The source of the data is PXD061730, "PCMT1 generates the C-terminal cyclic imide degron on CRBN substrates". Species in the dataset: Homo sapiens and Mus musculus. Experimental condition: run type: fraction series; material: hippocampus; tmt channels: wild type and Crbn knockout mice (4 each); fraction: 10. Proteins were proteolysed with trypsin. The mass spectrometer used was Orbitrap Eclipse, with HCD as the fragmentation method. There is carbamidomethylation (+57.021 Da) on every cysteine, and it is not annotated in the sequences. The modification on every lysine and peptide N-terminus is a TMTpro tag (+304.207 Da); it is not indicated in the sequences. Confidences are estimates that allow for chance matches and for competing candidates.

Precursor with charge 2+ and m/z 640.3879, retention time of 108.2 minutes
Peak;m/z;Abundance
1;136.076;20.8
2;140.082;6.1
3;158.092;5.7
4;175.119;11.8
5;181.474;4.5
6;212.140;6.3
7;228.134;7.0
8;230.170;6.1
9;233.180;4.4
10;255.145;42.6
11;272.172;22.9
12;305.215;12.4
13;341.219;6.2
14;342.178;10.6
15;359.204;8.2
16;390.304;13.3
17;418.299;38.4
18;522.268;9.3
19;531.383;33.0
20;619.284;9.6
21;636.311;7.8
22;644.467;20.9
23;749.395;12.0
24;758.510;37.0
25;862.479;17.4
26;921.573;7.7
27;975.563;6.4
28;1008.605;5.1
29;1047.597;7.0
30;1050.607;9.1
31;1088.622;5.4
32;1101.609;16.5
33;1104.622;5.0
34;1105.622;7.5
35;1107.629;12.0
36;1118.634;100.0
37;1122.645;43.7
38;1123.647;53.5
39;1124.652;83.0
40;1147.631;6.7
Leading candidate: LILNYSPR
Match probability: 0.99
Not ruled out: none found
PTMs: only the fixed ones | Molecular formula: C53[13C]7H99N13[15N]2O15 | Calculated mass: 1278.7621 Da | Precursor mass error: -0.6 ppm
Identified fragments: y2-NH3 255.145, b1 418.299, b4 758.510, b2 531.383, y2 272.172, b3 644.467, Imm-Y 136.076, y7 862.479, a1 390.304, intact tag 305.215, y6 749.395, y1 175.119, y3-NH3 342.178, y5-NH3 619.284, y4 522.268, y3 359.204, y5 636.311, b5 921.573, int(LN) 228.134, int(ILN) 341.219, y1-NH3 158.092, b7-NH3 1088.622, b6 1008.605